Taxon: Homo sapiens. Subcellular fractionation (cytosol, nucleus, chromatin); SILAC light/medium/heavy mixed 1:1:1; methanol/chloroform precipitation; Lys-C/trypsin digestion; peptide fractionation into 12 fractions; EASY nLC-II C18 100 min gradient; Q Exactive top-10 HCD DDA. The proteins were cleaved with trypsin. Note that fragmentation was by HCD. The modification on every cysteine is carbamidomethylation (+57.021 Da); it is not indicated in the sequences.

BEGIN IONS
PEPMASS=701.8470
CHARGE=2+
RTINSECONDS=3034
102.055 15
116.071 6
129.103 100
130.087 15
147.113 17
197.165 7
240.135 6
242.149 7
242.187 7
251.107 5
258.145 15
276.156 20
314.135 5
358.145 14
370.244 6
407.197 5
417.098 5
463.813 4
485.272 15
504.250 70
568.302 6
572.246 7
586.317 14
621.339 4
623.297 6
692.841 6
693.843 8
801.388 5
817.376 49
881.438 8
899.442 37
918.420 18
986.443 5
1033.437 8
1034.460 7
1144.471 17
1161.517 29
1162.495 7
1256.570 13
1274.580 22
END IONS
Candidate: KLQDTPSEPMEK
Match confidence: firm
Elemental formula: C59H99N15O22S
Calculated mass: 1401.6810 Da
Error: -1.1 ppm
Matched intensity: 88%
Backbone bonds with an ion: 9 of 11
Protein: Probable RNA-binding protein 19 (RBM19, Q9Y4C8)
Location: 671-682
Organism: Homo sapiens
Measured neutral mass: 1401.679 Da
Interpreted peaks:
y1-H2O 129.10
y4 504.25
y7 817.38
b8 899.44
y10 1161.52
y11 1274.58
y2 276.16
y8 918.42
y1 147.11
y10-NH3 1144.47
b4 485.27
E immonium 102.06
y2-H2O 258.15
y1-NH3 130.09
b5 586.32
int(EPM) 358.15
b11 1256.57
y9 1033.44
b8-H2O 881.44
int(LQ) 242.15
b2 242.19
y10-H2O(2+) 572.25
parent-H2O(2+) 692.84
b3 370.24
b5-H2O 568.30
int(DTP) 314.14
y3 407.20